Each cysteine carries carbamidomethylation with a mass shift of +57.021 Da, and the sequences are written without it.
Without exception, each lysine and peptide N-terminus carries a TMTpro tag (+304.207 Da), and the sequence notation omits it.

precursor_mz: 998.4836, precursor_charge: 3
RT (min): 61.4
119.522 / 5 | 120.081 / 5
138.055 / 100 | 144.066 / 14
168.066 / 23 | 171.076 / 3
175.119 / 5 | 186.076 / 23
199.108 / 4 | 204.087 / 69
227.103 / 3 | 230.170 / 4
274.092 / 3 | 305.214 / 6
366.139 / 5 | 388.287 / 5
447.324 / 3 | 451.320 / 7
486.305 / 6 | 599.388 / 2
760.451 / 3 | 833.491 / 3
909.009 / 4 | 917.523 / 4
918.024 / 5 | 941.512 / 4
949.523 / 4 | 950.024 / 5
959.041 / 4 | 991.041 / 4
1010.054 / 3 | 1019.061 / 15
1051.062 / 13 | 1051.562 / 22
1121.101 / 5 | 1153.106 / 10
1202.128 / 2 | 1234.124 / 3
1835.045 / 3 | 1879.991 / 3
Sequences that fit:
#1 M(+15.99)IEN(+1095.40)GSLSFLPTLR, 90%
Calculated mass: 2992.4270 Da; Precursor mass error: +0.7 ppm; Backbone bonds with an ion: 4 of 13
Fragment ions:
175.119	y1
486.305	y4
599.388	y5
833.491	y7
138.055	oxonium HexNAc fragment
144.066	oxonium HexNAc fragment
168.066	oxonium HexNAc-2H2O
186.076	oxonium HexNAc-H2O
204.087	oxonium HexNAc
366.139	oxonium HexHexNAc
949.523	Y0++
1051.062	Y1++
199.108	PT internal
120.081	imm F
305.214	whole tag
950.024	Y0++ isotope
1051.562	Y1++ isotope

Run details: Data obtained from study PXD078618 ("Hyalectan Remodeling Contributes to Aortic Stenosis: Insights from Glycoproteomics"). Sample source (organism): Homo sapiens. Recorded for this sample: material: aortic valve leaflet; extract: guanidine HCl extract, glycopeptide enriched (HILIC-Z); multiplexed groups: control valve, noncalcified and calcified regions of diseased valve, pooled reference. For digestion, trypsin was used. MS2 spectra: HCD, acquired on Orbitrap Ascend.